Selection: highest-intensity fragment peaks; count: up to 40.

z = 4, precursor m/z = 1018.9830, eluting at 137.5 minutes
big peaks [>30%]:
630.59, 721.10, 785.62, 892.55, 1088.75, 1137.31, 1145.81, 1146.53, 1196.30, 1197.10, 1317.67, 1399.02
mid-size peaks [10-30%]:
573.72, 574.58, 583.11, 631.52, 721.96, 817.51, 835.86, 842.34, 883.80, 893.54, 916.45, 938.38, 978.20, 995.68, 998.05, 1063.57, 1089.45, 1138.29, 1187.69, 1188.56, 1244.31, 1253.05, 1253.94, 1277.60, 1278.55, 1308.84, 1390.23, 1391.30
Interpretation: (tmt)-SGQNNSVFTLYELTNGEDTEDEEFHGLDEATLLR
Confidence in the match: very likely
PTMs: a TMT 6/10/11-plex tag on the N-terminus
Monoisotopic mass: 4071.9024 Da
Precursor mass error: +0.1 ppm
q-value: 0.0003
Protein: Vacuolar protein-sorting-associated protein 25 (VPS25, Q9BRG1)
Residues the ladder does not order: S1-V7, T9-L10, D18-R34
Fragment annotation:
  721.10 b11^2
  785.62 b12^2
  817.51 y7 or b6
  892.55 b14^2
  916.45 b7
  978.20 b16^2
  995.68 y17^2
  1063.57 b8
  1088.75 y19^2
  1145.81 y20^2
  1146.53 b9-H2O
  1196.30 y21^2
  1253.05 y22^2 or y33^3
  1277.60 b10
  1278.55 b10 13C
  1399.02 y24^2

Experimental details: Origin (species): Homo sapiens. Recorded for this sample: fraction: 18. The peptides result from digestion with trypsin. The fragmentation method was CID, and the measurements were made on Orbitrap Fusion Lumos. Low-resolution MS/MS; allow 0.5 m/z on fragment masses.